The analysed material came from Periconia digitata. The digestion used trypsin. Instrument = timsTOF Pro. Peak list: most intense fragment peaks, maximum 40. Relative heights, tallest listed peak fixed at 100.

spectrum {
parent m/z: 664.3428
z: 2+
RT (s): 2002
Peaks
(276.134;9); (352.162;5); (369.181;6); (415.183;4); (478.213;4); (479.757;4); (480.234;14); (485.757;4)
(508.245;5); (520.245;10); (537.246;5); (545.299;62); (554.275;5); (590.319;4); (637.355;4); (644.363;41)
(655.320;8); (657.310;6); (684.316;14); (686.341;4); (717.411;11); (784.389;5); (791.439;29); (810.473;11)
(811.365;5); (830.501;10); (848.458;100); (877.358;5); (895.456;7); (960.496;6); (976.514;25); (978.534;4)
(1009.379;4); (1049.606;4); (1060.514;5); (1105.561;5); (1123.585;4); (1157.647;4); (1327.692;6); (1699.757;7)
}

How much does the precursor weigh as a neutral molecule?
The neutral mass is 1326.671 Da, from (m/z − 1.00728) × 2.

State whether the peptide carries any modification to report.
None.

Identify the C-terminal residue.
The residue is arginine (R).

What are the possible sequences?
GFFQGFVPTTAR, 99%

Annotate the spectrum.
y5+ 545.30
y6+ 644.36
y7+ 791.44
y8+ 848.46
y9+ 976.51
y10+ 1123.59
b3+ 352.16
b5+ 537.25
b6+ 684.32
y9-H2O++ 479.76
y10-H2O+ 1105.56
FQ internal 276.13